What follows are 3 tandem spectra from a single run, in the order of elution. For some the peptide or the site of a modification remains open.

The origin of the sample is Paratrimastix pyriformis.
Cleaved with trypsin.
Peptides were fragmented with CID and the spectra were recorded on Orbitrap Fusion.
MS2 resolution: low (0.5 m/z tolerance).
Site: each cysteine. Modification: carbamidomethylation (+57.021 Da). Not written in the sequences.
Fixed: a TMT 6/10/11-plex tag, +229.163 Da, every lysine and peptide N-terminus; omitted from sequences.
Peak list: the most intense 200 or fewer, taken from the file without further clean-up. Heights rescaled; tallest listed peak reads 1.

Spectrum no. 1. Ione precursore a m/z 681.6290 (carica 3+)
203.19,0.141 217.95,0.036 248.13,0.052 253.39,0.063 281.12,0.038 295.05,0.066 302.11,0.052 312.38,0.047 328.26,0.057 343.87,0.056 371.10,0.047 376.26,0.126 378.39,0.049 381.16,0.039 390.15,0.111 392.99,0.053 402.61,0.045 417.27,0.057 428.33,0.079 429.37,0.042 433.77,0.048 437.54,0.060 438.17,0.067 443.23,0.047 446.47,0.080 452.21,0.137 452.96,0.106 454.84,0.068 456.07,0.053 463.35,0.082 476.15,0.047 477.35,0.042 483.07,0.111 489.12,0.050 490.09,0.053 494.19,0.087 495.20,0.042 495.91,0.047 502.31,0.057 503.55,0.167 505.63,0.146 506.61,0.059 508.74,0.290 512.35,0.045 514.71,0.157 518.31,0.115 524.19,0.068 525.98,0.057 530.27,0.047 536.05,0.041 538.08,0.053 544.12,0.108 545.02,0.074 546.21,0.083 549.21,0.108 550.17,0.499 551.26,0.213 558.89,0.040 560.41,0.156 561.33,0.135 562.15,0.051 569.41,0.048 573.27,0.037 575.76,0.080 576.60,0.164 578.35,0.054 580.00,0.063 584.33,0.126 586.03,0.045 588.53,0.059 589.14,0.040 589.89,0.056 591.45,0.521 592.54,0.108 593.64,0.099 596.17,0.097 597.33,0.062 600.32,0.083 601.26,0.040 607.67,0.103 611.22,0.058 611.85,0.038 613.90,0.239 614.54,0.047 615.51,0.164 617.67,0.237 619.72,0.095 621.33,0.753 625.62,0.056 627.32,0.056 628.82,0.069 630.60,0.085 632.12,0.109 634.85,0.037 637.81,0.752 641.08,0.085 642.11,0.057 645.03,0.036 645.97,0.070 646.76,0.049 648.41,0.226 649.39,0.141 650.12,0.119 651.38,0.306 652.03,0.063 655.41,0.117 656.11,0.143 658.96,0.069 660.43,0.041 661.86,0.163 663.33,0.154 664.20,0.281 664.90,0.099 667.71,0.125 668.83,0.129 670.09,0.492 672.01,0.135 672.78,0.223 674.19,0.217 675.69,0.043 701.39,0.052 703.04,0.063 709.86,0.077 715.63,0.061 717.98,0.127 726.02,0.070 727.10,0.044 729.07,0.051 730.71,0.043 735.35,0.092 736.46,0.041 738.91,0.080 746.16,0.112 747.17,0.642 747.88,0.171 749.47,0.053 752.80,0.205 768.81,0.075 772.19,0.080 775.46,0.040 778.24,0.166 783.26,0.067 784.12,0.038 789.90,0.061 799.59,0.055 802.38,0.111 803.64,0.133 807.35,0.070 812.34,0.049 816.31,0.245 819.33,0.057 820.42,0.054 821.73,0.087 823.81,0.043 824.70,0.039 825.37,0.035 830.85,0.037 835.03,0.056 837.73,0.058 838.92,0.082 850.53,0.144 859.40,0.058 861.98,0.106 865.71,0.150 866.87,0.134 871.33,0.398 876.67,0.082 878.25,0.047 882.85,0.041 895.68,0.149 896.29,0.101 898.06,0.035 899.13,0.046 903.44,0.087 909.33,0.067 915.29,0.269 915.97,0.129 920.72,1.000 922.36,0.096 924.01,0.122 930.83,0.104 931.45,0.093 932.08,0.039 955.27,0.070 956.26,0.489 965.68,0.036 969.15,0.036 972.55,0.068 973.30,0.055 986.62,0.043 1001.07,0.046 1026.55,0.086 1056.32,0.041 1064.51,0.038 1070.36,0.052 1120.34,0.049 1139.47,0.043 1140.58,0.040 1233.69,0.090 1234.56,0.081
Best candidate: no confident match

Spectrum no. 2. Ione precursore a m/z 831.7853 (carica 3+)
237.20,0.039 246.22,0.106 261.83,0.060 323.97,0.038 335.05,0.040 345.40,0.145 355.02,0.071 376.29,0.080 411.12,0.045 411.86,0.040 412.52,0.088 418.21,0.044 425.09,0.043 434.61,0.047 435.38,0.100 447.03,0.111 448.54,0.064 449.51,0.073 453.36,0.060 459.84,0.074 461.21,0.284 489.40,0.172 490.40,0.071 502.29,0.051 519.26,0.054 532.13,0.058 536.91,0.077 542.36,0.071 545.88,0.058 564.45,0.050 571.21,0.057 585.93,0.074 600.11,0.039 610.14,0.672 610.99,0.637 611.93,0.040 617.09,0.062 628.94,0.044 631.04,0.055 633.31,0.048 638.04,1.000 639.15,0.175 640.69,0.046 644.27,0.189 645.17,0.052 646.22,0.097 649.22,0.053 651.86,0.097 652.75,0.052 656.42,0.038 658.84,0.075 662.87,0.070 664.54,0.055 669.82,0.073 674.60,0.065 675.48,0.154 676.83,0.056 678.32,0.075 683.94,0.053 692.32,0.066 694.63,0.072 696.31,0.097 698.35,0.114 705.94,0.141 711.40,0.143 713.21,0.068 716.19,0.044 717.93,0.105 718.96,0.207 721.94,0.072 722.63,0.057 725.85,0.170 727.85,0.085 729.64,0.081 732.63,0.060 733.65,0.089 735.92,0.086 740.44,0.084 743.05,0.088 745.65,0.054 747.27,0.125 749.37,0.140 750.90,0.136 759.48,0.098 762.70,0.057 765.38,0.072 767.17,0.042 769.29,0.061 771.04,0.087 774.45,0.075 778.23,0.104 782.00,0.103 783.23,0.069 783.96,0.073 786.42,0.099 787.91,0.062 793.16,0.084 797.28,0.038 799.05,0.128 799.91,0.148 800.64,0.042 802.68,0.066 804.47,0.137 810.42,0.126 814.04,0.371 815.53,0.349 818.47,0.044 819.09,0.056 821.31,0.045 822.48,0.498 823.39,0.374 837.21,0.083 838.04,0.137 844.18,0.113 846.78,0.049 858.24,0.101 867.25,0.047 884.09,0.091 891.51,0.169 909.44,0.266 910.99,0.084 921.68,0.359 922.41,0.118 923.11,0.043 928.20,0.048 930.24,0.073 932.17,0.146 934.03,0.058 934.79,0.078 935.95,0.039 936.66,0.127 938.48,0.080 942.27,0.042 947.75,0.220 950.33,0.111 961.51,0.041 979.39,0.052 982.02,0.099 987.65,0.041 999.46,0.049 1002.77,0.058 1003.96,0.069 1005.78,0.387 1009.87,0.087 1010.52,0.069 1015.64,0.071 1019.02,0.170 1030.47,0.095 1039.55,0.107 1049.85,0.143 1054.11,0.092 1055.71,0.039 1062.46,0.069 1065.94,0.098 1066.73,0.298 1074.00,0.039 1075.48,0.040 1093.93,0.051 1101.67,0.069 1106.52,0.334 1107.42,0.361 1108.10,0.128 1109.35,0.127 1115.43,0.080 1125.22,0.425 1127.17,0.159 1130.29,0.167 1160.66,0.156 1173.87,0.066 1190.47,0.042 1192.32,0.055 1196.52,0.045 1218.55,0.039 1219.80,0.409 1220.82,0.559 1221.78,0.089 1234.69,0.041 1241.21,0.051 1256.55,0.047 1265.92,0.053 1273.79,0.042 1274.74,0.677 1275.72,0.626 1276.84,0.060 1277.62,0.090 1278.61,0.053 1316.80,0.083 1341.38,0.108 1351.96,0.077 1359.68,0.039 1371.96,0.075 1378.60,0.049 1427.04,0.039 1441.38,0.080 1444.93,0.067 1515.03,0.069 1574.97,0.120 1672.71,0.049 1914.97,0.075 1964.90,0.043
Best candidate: AFLNFVGQLPQDLM(ox)DTLVAR
Certainty: fairly high
PTMs: oxidation on M14
Peak labels:
246.22: y2
345.40: y3
638.04: y11++
656.42: y6-H2O
674.60: y6
675.48: b4
694.63: y12++
804.47: y7-NH3 or b5-H2O
822.48: b5
837.21: b13++
921.68: b6
1009.87: b16-H2O++
1019.02: b16++
1049.85: y9
1106.52: b8
1219.80: b9
1274.74: y11
1275.72: y11 M+1
1316.80: b10
1444.93: b11

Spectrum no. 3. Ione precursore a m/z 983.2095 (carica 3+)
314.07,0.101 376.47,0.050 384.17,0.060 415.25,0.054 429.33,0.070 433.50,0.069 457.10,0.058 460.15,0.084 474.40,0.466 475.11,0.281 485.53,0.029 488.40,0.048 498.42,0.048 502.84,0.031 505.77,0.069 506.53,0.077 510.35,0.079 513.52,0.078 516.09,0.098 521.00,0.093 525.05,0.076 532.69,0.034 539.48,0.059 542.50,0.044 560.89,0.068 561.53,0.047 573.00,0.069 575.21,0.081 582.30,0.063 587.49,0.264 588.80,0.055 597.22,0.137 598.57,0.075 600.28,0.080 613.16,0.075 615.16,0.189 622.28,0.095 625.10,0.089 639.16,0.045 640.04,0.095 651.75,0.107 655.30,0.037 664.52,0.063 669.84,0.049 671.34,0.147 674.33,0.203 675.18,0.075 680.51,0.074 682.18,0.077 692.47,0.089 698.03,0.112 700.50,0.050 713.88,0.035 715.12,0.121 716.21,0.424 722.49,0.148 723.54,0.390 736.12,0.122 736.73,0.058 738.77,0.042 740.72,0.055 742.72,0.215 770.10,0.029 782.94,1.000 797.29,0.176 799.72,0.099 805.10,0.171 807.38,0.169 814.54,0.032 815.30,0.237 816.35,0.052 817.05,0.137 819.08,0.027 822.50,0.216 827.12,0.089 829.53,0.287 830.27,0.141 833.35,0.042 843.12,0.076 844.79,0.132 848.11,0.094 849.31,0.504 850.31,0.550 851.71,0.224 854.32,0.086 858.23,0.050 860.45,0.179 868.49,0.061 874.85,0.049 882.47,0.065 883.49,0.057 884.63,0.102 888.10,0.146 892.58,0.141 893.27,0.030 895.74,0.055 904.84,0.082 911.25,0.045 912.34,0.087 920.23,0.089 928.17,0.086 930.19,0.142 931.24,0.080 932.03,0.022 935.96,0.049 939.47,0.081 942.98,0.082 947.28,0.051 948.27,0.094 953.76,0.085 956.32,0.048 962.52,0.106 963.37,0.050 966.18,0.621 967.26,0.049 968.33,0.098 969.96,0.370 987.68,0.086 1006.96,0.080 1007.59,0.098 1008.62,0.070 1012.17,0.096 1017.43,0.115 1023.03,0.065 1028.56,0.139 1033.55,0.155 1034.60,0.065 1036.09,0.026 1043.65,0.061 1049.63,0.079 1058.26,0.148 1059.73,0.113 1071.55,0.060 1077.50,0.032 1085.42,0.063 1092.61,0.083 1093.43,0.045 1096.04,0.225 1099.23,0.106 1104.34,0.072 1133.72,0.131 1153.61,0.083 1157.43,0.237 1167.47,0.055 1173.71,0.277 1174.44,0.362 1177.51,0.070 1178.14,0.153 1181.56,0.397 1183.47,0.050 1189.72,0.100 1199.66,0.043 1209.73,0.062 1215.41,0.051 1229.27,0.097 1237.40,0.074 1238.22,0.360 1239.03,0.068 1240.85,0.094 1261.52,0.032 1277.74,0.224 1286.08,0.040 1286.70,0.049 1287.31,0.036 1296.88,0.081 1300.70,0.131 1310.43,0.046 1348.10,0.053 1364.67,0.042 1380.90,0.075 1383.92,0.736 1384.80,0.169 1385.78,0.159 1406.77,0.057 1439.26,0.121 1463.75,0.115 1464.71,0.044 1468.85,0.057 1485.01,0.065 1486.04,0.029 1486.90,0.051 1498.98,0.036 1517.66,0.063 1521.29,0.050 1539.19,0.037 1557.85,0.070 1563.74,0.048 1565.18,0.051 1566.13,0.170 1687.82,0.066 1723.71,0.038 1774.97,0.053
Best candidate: EETFIPSPFSVTPIPALSAFLPTTR
Certainty: fairly high
PTMs: only the fixed ones
Peak labels:
474.40: y4
488.40: b2
587.49: y5
692.47: y13++
782.94: b12++
822.50: b13-H2O++
888.10: b14++
892.58: y8
987.68: y9-H2O
1028.56: b17++
1033.55: b7
1034.60: b7 M+1
1173.71: y11
1181.56: b20++
1277.74: b9
1383.92: y13
1384.80: y13 M+1
1463.75: b11
1464.71: b11 M+1
1485.01: y14
1486.04: y14 M+1
1774.97: b14